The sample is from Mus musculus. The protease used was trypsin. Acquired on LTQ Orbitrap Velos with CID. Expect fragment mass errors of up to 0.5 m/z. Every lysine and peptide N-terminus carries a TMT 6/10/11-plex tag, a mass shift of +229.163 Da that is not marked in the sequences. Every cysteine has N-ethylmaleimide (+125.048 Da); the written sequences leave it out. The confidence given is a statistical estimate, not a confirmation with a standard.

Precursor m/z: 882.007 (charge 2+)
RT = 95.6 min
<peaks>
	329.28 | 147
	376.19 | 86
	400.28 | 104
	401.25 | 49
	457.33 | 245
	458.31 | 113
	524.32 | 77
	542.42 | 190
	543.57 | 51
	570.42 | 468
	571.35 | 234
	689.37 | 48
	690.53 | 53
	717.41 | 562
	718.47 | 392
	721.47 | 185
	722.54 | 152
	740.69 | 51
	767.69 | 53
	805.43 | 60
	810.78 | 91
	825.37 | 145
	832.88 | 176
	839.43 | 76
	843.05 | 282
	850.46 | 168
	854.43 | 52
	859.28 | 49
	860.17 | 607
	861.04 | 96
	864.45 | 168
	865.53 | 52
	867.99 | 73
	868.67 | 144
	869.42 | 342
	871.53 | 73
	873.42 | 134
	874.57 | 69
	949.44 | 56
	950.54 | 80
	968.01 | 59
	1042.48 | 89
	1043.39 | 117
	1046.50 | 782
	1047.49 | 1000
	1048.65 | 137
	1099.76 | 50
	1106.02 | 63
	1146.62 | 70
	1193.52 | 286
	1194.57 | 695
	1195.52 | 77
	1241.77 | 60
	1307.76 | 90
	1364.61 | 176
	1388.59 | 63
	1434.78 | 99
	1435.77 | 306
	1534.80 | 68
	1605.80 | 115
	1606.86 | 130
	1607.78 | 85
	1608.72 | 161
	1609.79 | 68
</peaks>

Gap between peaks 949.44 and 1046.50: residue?
The gap is 97.06, which matches proline (P), residue mass 97.05.

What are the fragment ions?
y1 +K	376.19
y4 +PTF	721.47
y5 +C	949.44
y6 +P	1046.50
y7 +F	1193.52
y10 +AGI	1434.78
b1 +V	329.28
b2 +A	400.28
b3 +G	457.33
b4 +I	570.42
b5 +F	717.41
b7 +PC	1042.48
a4	542.42
b4 M+1	571.35

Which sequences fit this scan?
VAGIFPCPTFK - firm

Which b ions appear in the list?
b1, b2, b3, b4, b5 and b7.

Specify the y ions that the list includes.
y1, y4, y5, y6, y7 and y10.